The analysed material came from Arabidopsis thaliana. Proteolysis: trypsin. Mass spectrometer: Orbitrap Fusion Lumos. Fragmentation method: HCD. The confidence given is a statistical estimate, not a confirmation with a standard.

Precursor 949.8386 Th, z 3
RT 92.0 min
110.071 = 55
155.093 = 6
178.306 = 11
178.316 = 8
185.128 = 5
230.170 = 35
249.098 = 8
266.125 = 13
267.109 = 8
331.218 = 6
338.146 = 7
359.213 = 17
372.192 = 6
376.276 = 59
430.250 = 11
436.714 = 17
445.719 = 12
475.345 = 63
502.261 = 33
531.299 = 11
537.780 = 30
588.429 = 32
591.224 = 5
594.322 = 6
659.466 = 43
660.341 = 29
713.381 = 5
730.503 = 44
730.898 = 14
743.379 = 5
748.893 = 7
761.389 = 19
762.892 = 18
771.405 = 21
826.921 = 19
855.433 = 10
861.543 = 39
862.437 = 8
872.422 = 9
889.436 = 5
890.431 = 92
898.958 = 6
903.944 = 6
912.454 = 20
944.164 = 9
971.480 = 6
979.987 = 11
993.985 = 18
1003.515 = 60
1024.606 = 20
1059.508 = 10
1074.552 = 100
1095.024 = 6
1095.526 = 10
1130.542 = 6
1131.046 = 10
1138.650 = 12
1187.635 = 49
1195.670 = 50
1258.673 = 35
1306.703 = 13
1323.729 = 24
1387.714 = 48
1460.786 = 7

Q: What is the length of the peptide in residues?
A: The peptide has 22 residues.

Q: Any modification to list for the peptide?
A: Yes, the following: a TMT 6/10/11-plex tag on the N-terminus and a TMT 6/10/11-plex tag on K22.

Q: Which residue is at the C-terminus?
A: Lysine, i.e. K.

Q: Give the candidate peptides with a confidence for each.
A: [TMT6plex]-EATETELALAEHQGNYMAAIVK[TMT6plex], 0.99

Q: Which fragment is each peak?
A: {"H immonium": 110.071, "internal-LA": 185.128, "tag ion": 230.170, "internal-EH-H2O": 249.098, "internal-HQ": 266.125, "internal-EH": 267.109, "a(1)": 331.218, "internal-AEH": 338.146, "b(1)": 359.213, "y(1)": 376.276, "b(2)": 430.250, "y(2)": 475.345, "b(3)": 531.299, "y(3)": 588.429, "y(4)": 659.466, "b(4)": 660.341, "y(5)": 730.503, "y(11)^2": 730.898, "b(5)-H2O": 743.379, "b(5)": 761.389, "b(12)^2": 762.892, "b(13)^2": 826.921, "b(14)^2": 855.433, "y(6)": 861.543, "a(6)": 862.437, "b(6)-H2O": 872.422, "b(6)": 890.431, "b(15)-NH3^2": 903.944, "b(15)^2": 912.454, "precursor-NH3^3": 944.164, "b(16)^2": 993.985, "b(7)": 1003.515, "y(7)": 1024.606, "b(17)^2": 1059.508, "b(8)": 1074.552, "b(18)^2": 1095.024, "b(18)^2 iso1": 1095.526, "b(19)^2": 1130.542, "b(19)^2 iso1": 1131.046, "y(8)": 1138.650, "b(9)": 1187.635, "y(9)": 1195.670, "b(10)": 1258.673, "y(10)-NH3": 1306.703, "y(10)": 1323.729, "b(11)": 1387.714, "y(11)": 1460.786}

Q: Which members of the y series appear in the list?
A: y1, y2, y3, y4, y5, y6, y7, y8, y9, y10 and y11.

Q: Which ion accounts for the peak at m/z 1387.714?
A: The identity of the m/z 1387.714 peak is b(11): the first 11 residues (EATETELALAE), charge 1+.

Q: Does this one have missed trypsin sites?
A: It has none.